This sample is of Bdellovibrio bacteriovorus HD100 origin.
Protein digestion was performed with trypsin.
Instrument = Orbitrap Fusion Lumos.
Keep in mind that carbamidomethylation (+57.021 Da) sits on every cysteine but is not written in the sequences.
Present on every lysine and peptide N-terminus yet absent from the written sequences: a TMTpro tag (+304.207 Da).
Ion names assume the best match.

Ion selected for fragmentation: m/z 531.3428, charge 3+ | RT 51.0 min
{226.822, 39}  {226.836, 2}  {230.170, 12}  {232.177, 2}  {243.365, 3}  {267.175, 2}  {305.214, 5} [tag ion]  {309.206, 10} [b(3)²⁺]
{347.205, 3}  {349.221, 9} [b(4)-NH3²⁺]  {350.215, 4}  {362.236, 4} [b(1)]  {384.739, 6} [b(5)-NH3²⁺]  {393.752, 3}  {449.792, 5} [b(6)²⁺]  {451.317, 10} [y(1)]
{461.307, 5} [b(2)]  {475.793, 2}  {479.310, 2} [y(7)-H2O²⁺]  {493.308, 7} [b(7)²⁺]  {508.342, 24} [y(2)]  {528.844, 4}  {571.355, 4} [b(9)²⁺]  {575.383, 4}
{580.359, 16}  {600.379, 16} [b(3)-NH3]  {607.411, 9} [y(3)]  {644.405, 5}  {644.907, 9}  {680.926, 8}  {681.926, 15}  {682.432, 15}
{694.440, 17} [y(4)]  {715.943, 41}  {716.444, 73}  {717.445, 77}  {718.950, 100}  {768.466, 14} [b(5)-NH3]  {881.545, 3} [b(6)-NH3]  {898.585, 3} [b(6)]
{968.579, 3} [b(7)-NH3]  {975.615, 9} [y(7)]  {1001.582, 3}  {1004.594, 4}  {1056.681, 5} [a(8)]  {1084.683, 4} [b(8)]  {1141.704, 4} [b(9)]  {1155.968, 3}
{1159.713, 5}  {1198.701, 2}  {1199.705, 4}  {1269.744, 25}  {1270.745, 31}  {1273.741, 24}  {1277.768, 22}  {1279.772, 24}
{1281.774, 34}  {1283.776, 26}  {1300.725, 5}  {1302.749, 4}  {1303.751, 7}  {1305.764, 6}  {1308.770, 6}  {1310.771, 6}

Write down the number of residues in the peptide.
The peptide has 10 residues.

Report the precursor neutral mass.
The expression (m/z − 1.00728) × 3 evaluates to 1591.007 Da.

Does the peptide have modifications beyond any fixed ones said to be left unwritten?
No reportable modification.

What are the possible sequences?
1. GVRPAISVGK | near certain, 99%

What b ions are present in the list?
b1, b2, b3, b6, b7, b8 and b9.